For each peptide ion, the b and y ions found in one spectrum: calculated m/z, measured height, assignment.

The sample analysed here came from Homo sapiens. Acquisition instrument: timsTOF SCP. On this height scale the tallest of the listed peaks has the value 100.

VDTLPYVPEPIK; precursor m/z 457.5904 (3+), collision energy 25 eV
423.242 = 45 [y_7(2+)];
471.768 = 74 [y_8(2+)];
528.310 = 70 [y_9(2+)];
578.834 = 75 [y_10(2+)];
636.348 = 100 [y_11(2+)];
942.529 = 25 [y_8];
1014.514 = 29 [b_9]

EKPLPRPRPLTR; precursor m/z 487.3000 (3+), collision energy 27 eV
258.145 = 42 [b_2];
355.198 = 12 [b_3];
370.232 = 69 [y_6(2+)];
389.251 = 50 [y_3];
448.283 = 11 [y_7(2+)];
486.303 = 42 [y_4];
496.809 = 51 [y_8(2+)];
553.351 = 25 [y_9(2+)];
592.867 = 60 [b_10(2+)];
601.878 = 100 [y_10(2+)];
721.436 = 12 [b_6]

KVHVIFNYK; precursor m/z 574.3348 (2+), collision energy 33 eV
310.176 = 96 [y_2];
365.230 = 43 [b_3];
424.219 = 59 [y_3];
464.298 = 100 [b_4];
571.287 = 90 [y_4];
577.382 = 46 [b_5];
684.372 = 76 [y_5];
724.450 = 52 [b_6];
783.440 = 97 [y_6];
838.493 = 31 [b_7];
920.499 = 38 [y_7];
1001.557 = 43 [b_8];
1019.567 = 40 [y_8]

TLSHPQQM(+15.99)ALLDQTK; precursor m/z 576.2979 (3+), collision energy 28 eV
376.219 = 33 [y_3];
396.704 = 61 [b_7(2+)];
439.230 = 40 [b_4];
470.221 = 79 [b_8(2+)];
491.246 = 33 [y_4];
505.740 = 62 [b_9(2+)];
532.276 = 31 [y_9(2+)];
604.330 = 36 [y_5];
644.832 = 5 [y_11(2+)];
664.341 = 52 [b_6];
676.337 = 38 [b_12(2+)];
713.361 = 38 [y_12(2+)];
717.414 = 72 [y_6];
756.877 = 100 [y_13(2+)];
788.451 = 22 [y_7];
792.400 = 33 [b_7];
813.419 = 38 [y_14(2+)];
935.487 = 10 [y_8];
939.435 = 17 [b_8];
1010.472 = 17 [b_9];
1236.641 = 3 [b_11]

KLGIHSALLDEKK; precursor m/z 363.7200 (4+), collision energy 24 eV
260.142 = 31 [y_4(2+)];
275.179 = 100 [b_5(2+)];
275.208 = 71 [y_2];
354.214 = 71 [b_7(2+)];
404.250 = 43 [y_3];
519.277 = 40 [y_4];
520.790 = 70 [y_9(2+)];
632.361 = 57 [y_5];
707.420 = 47 [b_7];
903.515 = 38 [y_8];
1040.573 = 66 [y_9];
1177.658 = 7 [b_11]

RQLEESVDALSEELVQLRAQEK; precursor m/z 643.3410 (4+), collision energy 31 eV
328.672 = 69 [b_5(2+)];
372.188 = 65 [b_6(2+)];
398.251 = 34 [b_3];
421.722 = 61 [b_7(2+)];
436.751 = 51 [y_7(2+)];
475.251 = 50 [y_4];
479.235 = 49 [b_8(2+)];
486.285 = 81 [y_8(2+)];
514.754 = 67 [b_9(2+)];
527.294 = 32 [b_4];
542.827 = 43 [y_9(2+)];
607.349 = 90 [y_10(2+)];
614.812 = 44 [b_11(2+)];
631.352 = 22 [y_5];
656.336 = 51 [b_5];
671.870 = 60 [y_11(2+)];
679.333 = 54 [b_12(2+)];
715.386 = 69 [y_12(2+)];
743.368 = 81 [b_6];
744.436 = 42 [y_6];
771.928 = 100 [y_13(2+)];
800.397 = 46 [b_14(2+)];
807.446 = 50 [y_14(2+)];
842.437 = 23 [b_7];
864.960 = 49 [y_15(2+)];
872.495 = 46 [y_7];
957.464 = 30 [b_8];
971.563 = 53 [y_8];
1028.501 = 54 [b_9];
1084.647 = 46 [y_9]

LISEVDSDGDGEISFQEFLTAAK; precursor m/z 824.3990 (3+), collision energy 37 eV
390.235 = 97 [y_4];
443.250 = 48 [b_4];
503.319 = 42 [y_5];
542.318 = 39 [b_5];
627.840 = 100 [y_11(2+)];
650.387 = 48 [y_6];
779.430 = 72 [y_7];
907.488 = 13 [y_8];
1054.557 = 50 [y_9];
1123.011 = 81 [y_21(2+)];
1141.589 = 52 [y_10];
1217.517 = 40 [b_12]

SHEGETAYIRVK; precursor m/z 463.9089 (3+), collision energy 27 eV
225.098 = 7 [b_2];
246.181 = 9 [y_2];
258.187 = 16 [y_4(2+)];
270.606 = 14 [b_5(2+)];
321.130 = 10 [b_6(2+)];
339.719 = 14 [y_5(2+)];
354.141 = 23 [b_3];
356.648 = 9 [b_7(2+)];
375.237 = 14 [y_6(2+)];
402.282 = 29 [y_3];
411.162 = 24 [b_4];
425.761 = 10 [y_7(2+)];
490.282 = 13 [y_8(2+)];
515.366 = 71 [y_4];
518.793 = 9 [y_9(2+)];
540.205 = 36 [b_5];
572.773 = 10 [b_10(2+)];
583.314 = 11 [y_10(2+)];
622.307 = 11 [b_11(2+)];
641.253 = 35 [b_6];
678.430 = 100 [y_5];
712.290 = 13 [b_7];
749.467 = 23 [y_6];
850.515 = 22 [y_7];
875.353 = 7 [b_8]

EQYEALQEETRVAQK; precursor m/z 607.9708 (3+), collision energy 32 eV
258.108 = 70 [b_2];
351.716 = 88 [y_6(2+)];
421.172 = 34 [b_3];
480.759 = 87 [y_8(2+)];
544.788 = 59 [y_9(2+)];
601.330 = 100 [y_10(2+)];
601.378 = 40 [y_5];
636.849 = 92 [y_11(2+)];
701.370 = 69 [y_12(2+)];
702.426 = 21 [y_6];
734.336 = 70 [b_6];
774.370 = 45 [b_13(2+)];
782.902 = 80 [y_13(2+)];
831.468 = 61 [y_7];
838.400 = 49 [b_14(2+)];
960.511 = 60 [y_8];
1088.569 = 37 [y_9]

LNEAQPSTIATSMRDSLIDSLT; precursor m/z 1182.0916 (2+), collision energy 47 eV
228.134 = 69 [b_2];
357.177 = 93 [b_3];
428.214 = 100 [b_4];
435.209 = 72 [y_4];
556.273 = 99 [b_5];
661.377 = 50 [y_6];
740.357 = 46 [b_7];
748.409 = 53 [y_7];
841.405 = 24 [b_8];
863.436 = 51 [y_8];
954.489 = 8 [b_9];
1019.537 = 57 [y_9];
1025.526 = 85 [b_10];
1126.574 = 35 [b_11];
1237.609 = 57 [y_11]